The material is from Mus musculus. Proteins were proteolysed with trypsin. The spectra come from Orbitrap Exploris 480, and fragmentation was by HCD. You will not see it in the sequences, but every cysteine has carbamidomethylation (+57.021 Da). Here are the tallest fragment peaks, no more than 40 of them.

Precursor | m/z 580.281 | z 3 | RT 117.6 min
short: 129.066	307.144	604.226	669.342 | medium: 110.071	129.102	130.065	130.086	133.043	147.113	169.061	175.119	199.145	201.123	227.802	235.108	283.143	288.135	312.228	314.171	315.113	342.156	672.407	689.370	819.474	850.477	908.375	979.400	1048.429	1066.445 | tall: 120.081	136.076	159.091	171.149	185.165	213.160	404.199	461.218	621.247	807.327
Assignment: LVVVDFSATWCGPCK
Match probability: 99%
PTMs: only the fixed ones | Theoretical neutral mass: 1737.8218 Da | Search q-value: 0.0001 | From protein: Thioredoxin (Txn, P10639) | Protein positions: 22-36
Identified fragments: 120.081 imm. F, 185.165 a2, 461.218 y4, 621.247 y5, 159.091 imm. W, 213.160 b2, 807.327 y6, 171.149 VV-CO internal, 404.199 y3, 908.375 y7, 129.102 y1-H2O, 147.113 y1, 314.171 VVD internal, 130.086 y1-NH3, 199.145 VV internal, 312.228 b3, 133.043 imm. C(cam), 315.113 CGP internal, 235.108 FS internal, 1066.445 y9, 288.135 TW internal, 1048.429 y9-H2O, 307.144 y2, 604.226 y5-NH3